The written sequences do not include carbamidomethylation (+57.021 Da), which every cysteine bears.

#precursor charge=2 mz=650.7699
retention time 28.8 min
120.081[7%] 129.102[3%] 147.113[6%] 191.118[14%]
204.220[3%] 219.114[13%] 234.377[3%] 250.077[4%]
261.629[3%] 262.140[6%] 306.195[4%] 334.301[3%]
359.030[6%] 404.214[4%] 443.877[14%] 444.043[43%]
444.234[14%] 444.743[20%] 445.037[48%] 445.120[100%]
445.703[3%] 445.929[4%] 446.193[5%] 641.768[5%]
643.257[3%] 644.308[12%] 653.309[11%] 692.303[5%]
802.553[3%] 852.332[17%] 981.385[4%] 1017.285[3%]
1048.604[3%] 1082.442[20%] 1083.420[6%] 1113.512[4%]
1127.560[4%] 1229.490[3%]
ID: AFTECCQAADK [almost certain, 99%]
Molecular formula: C52H81N15O20S2 | Mass error: +2.2 ppm | Backbone bonds with an ion: 8 of 10 | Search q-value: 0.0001 | Termini: one end was not made by the enzyme | Order not fixed by the main ion series: C6-Q7
Ion assignments:
120.081	immonium F
129.102	y1-H2O
147.113	y1
191.118	a2
219.114	b2
262.140	y2
404.214	y4
641.768	parent-H2O^2
692.303	y6
852.332	y7
981.385	y8
1082.442	y9
1229.490	y10

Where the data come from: Organism of origin: Homo sapiens. Sample conditions: material: tracheal aspirate; clinical group: intubated premature infant with lung injury. Digest: trypsin. Mass spectrometer Q Exactive, fragmentation HCD.